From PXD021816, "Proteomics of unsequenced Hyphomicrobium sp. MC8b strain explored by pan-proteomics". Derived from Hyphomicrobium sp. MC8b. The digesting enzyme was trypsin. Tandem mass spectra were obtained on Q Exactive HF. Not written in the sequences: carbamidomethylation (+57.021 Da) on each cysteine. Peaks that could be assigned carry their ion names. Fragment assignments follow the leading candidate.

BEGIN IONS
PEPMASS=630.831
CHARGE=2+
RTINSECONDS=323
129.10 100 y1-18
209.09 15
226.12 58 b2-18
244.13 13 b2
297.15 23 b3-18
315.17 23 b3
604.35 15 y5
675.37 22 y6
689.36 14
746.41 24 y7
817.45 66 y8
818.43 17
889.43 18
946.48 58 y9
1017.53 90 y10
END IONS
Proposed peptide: DKAEAAAETARK
Probability correct: 99%
Alternative assignments: none in contention
PTMs: none
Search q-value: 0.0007
Protein: Tyrosine--tRNA ligase (tyrS, N0B8X8)
Residues: 315-326
Precursor neutral mass: 1259.647 Da
Order not fixed by the main ion series: D1-K2, E8-K12